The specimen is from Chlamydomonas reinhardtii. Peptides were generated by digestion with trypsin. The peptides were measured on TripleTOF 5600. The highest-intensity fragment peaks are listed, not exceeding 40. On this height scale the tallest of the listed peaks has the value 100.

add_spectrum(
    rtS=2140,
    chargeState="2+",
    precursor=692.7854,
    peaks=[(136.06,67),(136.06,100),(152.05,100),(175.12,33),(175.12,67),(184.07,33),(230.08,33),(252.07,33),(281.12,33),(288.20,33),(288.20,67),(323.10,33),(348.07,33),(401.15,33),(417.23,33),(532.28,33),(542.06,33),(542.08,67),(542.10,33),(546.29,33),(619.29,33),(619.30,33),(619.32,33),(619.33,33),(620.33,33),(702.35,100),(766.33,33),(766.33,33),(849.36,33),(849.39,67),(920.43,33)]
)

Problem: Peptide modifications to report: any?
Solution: Yes, namely oxidation on M6 and oxidation on M7.

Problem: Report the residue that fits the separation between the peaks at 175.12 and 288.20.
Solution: Delta = 113.08; match: leucine or isoleucine (L/I) (residue mass 113.08).

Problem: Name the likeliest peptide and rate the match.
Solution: NDGNAM[+15.9949]M[+15.9949]SDEIR 99%

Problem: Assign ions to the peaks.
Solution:
* 175.12 = y1+
* 288.20 = y2+
* 230.08 = b2+
* 401.15 = b4+
* 532.28 = y4+
* 619.30 = y5+
* 766.33 = y6+